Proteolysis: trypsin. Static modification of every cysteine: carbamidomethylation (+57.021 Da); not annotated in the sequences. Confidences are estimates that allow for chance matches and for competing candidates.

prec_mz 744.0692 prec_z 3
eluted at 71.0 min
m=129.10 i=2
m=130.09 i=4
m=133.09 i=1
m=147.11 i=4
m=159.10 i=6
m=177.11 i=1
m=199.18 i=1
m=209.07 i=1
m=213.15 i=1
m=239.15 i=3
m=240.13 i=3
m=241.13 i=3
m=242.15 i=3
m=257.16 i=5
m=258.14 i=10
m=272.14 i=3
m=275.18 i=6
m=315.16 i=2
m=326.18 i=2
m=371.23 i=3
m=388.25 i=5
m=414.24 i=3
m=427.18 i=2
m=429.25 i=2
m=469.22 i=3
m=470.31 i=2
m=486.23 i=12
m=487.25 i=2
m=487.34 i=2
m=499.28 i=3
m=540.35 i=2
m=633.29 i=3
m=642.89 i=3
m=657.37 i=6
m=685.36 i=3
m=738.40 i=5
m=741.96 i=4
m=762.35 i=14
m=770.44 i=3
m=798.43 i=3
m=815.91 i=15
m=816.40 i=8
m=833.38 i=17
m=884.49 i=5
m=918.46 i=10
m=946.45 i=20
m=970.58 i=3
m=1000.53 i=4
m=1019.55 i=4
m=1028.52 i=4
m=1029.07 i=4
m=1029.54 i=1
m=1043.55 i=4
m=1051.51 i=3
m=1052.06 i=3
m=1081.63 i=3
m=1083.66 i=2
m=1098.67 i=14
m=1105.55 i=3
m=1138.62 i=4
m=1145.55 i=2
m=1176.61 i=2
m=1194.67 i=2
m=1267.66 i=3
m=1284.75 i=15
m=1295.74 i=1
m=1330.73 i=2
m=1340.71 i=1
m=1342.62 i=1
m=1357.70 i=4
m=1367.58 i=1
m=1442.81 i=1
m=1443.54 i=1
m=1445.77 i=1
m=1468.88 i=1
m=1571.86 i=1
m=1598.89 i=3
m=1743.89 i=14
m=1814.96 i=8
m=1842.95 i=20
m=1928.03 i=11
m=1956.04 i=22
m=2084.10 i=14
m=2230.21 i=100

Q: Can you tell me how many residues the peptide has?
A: 19 residues in total.

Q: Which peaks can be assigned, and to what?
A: y1 (147.11), y3 (388.25), y10 (1098.67), y11 (1284.75), y11++ (642.89), y13 (1468.88), b2 (272.14), b4 (486.23), b5 (633.29), b6 (762.35), b7 (833.38), b8 (946.45), b14++ (815.91), b15 (1743.89), b16 (1842.95), b17 (1956.04), b18 (2084.10), y1-H2O (129.10), y1-NH3 (130.09), y2-NH3 (258.14), y3-NH3 (371.23), y4-NH3 (470.31), y10-NH3 (1081.63), b12-NH3 (1342.62), a16 (1814.96), precursor-NH3+++ (738.40), precursor (2230.21), int LQ (242.15)

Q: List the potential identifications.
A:
1. RDVDFEAIWGAVRDIVLQK [very strong, 99%]

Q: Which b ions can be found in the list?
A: b2, b4, b5, b6, b7, b8, b14, b15, b16, b17 and b18.